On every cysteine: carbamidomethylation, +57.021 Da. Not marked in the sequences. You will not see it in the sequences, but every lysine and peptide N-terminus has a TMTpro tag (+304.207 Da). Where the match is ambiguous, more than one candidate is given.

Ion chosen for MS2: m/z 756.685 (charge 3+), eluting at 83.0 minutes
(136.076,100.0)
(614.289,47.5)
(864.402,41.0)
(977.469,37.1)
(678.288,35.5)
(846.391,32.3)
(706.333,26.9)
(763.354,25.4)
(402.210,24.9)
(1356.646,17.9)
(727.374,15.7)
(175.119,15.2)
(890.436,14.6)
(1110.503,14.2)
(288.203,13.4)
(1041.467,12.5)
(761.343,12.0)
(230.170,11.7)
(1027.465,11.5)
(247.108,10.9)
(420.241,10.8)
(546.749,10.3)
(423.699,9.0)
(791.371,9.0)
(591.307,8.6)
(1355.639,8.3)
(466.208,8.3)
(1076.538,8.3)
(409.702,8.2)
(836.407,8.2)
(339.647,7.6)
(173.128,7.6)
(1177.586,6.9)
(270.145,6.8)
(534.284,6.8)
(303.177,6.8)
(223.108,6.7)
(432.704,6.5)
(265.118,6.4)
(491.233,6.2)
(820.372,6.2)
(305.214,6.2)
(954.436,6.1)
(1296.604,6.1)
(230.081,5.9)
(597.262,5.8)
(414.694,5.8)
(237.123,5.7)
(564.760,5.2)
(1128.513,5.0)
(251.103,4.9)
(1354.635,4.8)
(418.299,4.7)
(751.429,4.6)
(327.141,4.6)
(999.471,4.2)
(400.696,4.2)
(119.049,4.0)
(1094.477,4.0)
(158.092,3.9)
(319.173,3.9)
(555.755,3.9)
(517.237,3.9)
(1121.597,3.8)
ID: DNGDGTYTVSYLPDM(ox)SGR (confidence 0.99)
Chemical formula: C89[13C]7H147N23[15N]2O36S | Calculated mass: 2267.0337 Da | Share of listed intensity explained: 76% | Backbone bonds with an ion: 15 of 17 | Taxon: Homo sapiens | Precursor neutral mass: 2267.033 Da | Order not shown by the fragments: P13-D14, S16-G17
Explained peaks:
- 136.076: immonium Y
- 158.092: y1-NH3
- 175.119: y1
- 223.108: internal SY-CO
- 237.123: internal TY-CO
- 247.108: internal TY-H2O
- 251.103: internal SY
- 265.118: internal TY
- 305.214: whole tag
- 319.173: y3
- 339.647: y6^2+
- 402.210: y4-CH4SO
- 420.241: b1
- 466.208: y4
- 517.237: y5-CH4SO
- 534.284: b2
- 591.307: b3
- 614.289: y6-CH4SO
- 678.288: y6
- 706.333: b4
- 727.374: y7-CH4SO
- 763.354: b5
- 791.371: y7
- 836.407: a6
- 846.391: b6-H2O
- 864.402: b6
- 890.436: y8-CH4SO
- 954.436: y8
- 977.469: y9-CH4SO
- 999.471: a7
- 1027.465: b7
- 1041.467: y9
- 1076.538: y10-CH4SO
- 1110.503: b8-H2O
- 1128.513: b8
- 1177.586: y11-CH4SO
- 1296.604: b10-H2O

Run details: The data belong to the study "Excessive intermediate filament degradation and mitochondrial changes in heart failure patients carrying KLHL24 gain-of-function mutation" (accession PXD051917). This one is from Homo sapiens. The sample was digested using trypsin. MS instrument: Orbitrap Exploris 480 | fragmentation: HCD.